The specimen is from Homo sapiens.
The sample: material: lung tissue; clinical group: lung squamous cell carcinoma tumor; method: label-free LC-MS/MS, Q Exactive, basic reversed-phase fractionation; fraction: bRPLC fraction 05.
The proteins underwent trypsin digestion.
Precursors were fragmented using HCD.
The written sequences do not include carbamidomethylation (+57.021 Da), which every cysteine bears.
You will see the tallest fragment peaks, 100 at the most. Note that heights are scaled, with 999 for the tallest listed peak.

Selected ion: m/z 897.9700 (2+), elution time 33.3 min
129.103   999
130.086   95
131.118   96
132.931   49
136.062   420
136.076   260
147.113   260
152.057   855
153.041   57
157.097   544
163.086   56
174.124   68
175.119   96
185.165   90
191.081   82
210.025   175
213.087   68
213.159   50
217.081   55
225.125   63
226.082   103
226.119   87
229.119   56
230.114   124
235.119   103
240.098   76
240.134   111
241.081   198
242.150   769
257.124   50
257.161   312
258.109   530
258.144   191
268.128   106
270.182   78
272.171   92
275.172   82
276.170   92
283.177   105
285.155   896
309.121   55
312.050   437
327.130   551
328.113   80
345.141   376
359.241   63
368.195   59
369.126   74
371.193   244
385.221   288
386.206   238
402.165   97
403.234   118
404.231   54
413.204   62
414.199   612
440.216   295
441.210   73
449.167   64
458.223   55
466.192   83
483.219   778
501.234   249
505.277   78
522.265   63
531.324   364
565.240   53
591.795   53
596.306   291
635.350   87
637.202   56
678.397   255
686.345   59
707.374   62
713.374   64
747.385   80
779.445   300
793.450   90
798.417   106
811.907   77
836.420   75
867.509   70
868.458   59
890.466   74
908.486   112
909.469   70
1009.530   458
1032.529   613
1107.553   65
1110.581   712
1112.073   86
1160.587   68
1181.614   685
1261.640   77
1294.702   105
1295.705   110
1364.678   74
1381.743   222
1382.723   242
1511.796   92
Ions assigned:
m/z 147.113: y1
m/z 275.172: y2
m/z 403.234: y3
m/z 531.324: y4
m/z 678.397: y5
m/z 779.445: y6
m/z 908.486: y7
m/z 1009.530: y8
m/z 505.277: y8(2+)
m/z 1110.581: y9
m/z 1181.614: y10
m/z 1294.702: y11
m/z 1381.743: y12
m/z 157.097: b1
m/z 285.155: b2
m/z 414.199: b3
m/z 501.234: b4
m/z 130.086: y1-17
m/z 258.144: y2-17
m/z 385.221: y3-18
m/z 890.466: y7-18
m/z 747.385: y13-17(2+)
m/z 268.128: b2-17
m/z 483.219: b4-18
m/z 596.306: b5-18
m/z 129.103: a1
m/z 257.161: a2
m/z 386.206: a3
m/z 217.081: int. ES
m/z 230.114: int. QE-28
m/z 240.098: int. QE-18
m/z 257.124: int. QQ
m/z 258.109: int. QE
m/z 276.170: int. FK
m/z 327.130: int. QES-18
m/z 345.141: int. QES
m/z 404.231: int. FKQ
m/z 458.223: int. QESL
m/z 1295.705: y11 13C
Peptide call: [Carbamyl]-LQESLATTETFKQQK
Certainty: 0.90
PTMs: carbamylation on the N-terminus
Chemical formula: C77H127N21O28
Monoisotopic mass: 1793.9159 Da
Bond coverage: 14 of 14
Protein: Long-chain fatty acid transport protein 3 (SLC27A3, Q5K4L6)
Residues whose order the peaks leave open: none